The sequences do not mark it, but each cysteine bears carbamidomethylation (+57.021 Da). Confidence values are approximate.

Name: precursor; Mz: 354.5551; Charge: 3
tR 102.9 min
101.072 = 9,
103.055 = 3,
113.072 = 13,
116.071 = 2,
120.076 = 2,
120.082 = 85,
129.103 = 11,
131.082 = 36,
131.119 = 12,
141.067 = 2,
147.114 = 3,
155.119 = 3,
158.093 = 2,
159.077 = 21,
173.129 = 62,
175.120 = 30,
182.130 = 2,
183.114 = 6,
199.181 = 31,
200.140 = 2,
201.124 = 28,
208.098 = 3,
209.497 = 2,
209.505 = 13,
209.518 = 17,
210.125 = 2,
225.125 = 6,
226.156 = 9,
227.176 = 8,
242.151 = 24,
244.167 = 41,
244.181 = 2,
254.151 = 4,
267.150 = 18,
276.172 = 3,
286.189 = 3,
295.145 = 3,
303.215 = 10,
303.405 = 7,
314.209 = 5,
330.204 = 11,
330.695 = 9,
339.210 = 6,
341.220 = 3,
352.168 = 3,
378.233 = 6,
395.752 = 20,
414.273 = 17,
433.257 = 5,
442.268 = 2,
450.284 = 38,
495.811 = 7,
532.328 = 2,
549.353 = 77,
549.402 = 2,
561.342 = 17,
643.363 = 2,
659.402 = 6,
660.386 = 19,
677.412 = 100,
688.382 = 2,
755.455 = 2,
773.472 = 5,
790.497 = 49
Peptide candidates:
- ASLLQVFKR, confident
Modified residues: none | Calculated monoisotopic mass: 1060.6393 Da | Error: +3.9 ppm | Backbone bonds with an ion: 8 of 8 | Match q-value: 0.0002 | From protein: GrpE protein homolog, mitochondrial (Roe1, P48604) | Protein positions: 146-154 | Observed mass: 1060.643 Da
Fragment annotation: 101.072 imm. Q, 120.082 imm. F, 131.082 a2+, 141.067 b2-H2O+, 158.093 y1-NH3+, 159.077 b2+, 173.129 internal-SL-CO, 175.120 y1+, 183.114 internal-SL-H2O, 199.181 internal-LL-CO, 201.124 internal-SL, 227.176 internal-LL, 242.151 internal-LQ, 244.167 a3+, 254.151 b3-H2O+, 276.172 internal-FK, 286.189 y2-NH3+, 303.215 y2+, 314.209 internal-SLL, 330.695 y5-NH3++, 339.210 y5++, 341.220 internal-LQV, 395.752 y6++, 433.257 y3-NH3+, 442.268 internal-SLLQ, 450.284 y3+, 495.811 y8++, 532.328 y4-NH3+, 549.353 y4+, 660.386 y5-NH3+, 677.412 y5+, 773.472 y6-NH3+, 790.497 y6+

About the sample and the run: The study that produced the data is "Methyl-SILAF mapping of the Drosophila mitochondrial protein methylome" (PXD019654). The material is from Drosophila melanogaster. Digested with trypsin. The data were collected using HCD fragmentation.